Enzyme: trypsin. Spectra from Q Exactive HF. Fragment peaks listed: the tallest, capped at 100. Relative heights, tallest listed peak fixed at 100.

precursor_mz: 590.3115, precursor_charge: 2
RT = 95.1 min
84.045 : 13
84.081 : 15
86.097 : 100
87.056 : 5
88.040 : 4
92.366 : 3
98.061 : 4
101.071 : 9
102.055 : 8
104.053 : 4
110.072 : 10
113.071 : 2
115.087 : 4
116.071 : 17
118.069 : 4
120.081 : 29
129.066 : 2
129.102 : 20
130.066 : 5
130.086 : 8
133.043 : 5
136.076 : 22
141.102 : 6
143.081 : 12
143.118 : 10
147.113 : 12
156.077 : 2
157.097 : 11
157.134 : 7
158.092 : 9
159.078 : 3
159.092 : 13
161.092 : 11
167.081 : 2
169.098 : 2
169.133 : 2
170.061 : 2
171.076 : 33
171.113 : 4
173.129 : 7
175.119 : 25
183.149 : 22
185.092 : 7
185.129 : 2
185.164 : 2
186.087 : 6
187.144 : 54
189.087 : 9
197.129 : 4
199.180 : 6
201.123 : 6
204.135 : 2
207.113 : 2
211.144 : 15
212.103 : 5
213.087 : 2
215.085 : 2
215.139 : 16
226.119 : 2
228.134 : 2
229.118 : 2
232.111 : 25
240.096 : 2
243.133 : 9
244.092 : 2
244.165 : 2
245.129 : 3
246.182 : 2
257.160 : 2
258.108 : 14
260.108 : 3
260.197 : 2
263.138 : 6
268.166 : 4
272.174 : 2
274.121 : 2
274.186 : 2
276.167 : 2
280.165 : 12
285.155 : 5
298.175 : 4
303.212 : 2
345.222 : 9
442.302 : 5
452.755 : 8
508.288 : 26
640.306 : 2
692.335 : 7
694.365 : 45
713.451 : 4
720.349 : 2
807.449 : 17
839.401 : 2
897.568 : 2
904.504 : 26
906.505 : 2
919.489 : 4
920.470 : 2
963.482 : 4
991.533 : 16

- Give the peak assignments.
  y1 +R = 175.119, y2 +V = 274.186, y3 +A = 345.222, y4 +Y = 508.288, y5 +W = 694.365, y6 +L = 807.449, y7 +P = 904.504, y7(2+) = 452.755, y8 +S = 991.533, b2 +ST = 189.087, y1-NH3 = 158.092, y2-NH3 = 257.160, b2-H2O = 171.076, b3-H2O = 258.108, a2 = 161.092, int AV-CO = 143.118, int SP-CO = 157.097, int SP-H2O = 167.081, int AV = 171.113, int PL-CO = 183.149, int SP = 185.092, int PL = 211.144, int SPL-H2O = 280.165, int SPL = 298.175, imm L/I = 86.097, imm Y = 136.076, imm W = 159.092

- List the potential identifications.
  STSPLWYAVR
Probability: 0.99

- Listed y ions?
  y1, y2, y3, y4, y5, y6, y7 and y8.